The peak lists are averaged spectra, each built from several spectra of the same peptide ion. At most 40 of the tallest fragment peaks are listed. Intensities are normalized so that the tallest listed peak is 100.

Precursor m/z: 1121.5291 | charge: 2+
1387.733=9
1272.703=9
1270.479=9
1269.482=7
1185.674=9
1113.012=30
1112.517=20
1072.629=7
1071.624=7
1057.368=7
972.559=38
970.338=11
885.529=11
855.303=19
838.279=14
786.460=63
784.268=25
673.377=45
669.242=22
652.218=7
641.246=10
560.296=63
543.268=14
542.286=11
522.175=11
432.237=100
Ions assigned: 432.237 y4, 522.175 b4, 542.286 y5-H2O, 543.268 y5-NH3, 560.296 y5, 641.246 a5, 652.218 b5-NH3, 669.242 b5, 673.377 y6, 784.268 b6, 786.460 y7, 838.279 b7-NH3, 855.303 b7, 885.529 y8, 970.338 b8, 972.559 y9, 1057.368 b9, 1071.624 y10, 1072.629 y10 M+1, 1112.517 precursor-H2O++, 1113.012 precursor-NH3++, 1185.674 y11, 1270.479 b11, 1272.703 y12, 1387.733 y13
Plausible peptides: {"YEDNFDAN[+0.9840]SNVSVIIQPTSK": "confident"}
Modified residues: deamidation on N8 | Elemental formula: C97H148N24O37 | Order not fixed by the main ion series: Y1-N4, P17-K20

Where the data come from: Species sampled: Zea mays. How were the ions fragmented? By CID.